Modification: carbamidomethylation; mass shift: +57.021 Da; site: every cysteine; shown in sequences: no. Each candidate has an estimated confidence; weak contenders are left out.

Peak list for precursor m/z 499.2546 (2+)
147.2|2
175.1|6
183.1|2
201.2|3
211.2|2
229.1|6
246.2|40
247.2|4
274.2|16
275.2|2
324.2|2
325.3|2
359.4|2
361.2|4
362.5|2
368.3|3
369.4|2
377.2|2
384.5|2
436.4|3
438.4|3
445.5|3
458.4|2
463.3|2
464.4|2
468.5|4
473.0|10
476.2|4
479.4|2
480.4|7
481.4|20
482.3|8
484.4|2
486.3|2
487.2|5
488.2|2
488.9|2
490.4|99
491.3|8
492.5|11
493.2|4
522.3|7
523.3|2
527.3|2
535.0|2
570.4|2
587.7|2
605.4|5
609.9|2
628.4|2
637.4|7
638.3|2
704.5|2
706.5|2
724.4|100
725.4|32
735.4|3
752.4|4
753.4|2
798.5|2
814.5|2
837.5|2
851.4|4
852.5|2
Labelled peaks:
522.3 → y4
637.4 → y5
724.4 → y6
274.2 → b2
361.2 → b3
476.2 → b4
752.4 → b6
851.4 → b7
229.1 → y2-NH3
246.2 → y2 or a2
490.4 → prec-H2O(2+)
523.3 → y4 13C
638.3 → y5 13C
725.4 → y6 13C
753.4 → b6 13C
852.5 → b7 13C
Candidates:
- CLSDYLVK, 99%
Monoisotopic mass: 996.4950 Da | Precursor mass error: -0.4 ppm | Intensity explained: 67% | Backbone bonds with an ion: 5 of 7 | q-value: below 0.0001 | Stretches of unproven order: C1-L2, Y5-L6

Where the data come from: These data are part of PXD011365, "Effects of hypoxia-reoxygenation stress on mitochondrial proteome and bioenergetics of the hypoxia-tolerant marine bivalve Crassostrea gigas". Organism(s): Magallana gigas. Sample conditions: material: gill mitochondria; extract: phosphoprotein-enriched mitochondrial proteins. The protease used was trypsin. Low-resolution MS/MS; allow 0.5 m/z on fragment masses.